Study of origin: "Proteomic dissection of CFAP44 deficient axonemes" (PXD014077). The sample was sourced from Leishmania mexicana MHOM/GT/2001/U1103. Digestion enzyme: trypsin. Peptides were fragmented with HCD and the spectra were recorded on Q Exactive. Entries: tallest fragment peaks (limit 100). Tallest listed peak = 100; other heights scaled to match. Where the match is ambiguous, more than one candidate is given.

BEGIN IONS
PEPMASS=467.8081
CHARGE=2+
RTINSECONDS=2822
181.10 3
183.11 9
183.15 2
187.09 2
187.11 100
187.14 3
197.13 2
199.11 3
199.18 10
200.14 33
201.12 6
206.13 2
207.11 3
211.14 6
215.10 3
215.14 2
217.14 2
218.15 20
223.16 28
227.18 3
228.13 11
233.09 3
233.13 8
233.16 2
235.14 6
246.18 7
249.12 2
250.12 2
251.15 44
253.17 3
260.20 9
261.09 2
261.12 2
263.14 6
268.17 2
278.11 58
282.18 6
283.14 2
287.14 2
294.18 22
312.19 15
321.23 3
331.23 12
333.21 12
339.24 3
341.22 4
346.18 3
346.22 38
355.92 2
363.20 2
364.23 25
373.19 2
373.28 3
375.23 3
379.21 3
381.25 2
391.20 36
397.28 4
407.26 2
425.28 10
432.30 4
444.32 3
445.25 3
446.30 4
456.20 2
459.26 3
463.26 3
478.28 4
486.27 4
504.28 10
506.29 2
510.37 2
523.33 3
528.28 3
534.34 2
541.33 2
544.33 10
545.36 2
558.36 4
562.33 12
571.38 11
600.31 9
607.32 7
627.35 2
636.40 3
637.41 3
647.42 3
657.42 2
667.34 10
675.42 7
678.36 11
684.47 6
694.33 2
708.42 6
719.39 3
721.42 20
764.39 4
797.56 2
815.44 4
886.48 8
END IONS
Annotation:
- 260.20: y2+
- 373.28: y3+
- 571.38: y5+
- 684.47: y6+
- 797.56: y7+
- 251.15: b2+
- 364.23: b3+
- 562.33: b5+
- 675.42: b6+
- 346.22: b3-H2O+
- 544.33: b5-H2O+
- 657.42: b6-H2O+
- 223.16: a2+
- 534.34: a5+
- 647.42: a6+
- 294.18: LPT-H2O internal
- 312.19: LPT internal
- 425.28: LLPT internal
Suggested sequence: HLLPTLLK
Confidence in the match: secure
Other contenders: none close
Modifications: none | Precursor mass error: +0.5 ppm | Matched intensity: 30% | Bond coverage: 5 of 7
Looks chimeric with: NLYVISVK (2+, m/z 468.28): b2+ 228.13, y2+ 246.18, y3+ 333.21, b3+ 391.20, y4+ 446.30, y6+ 708.42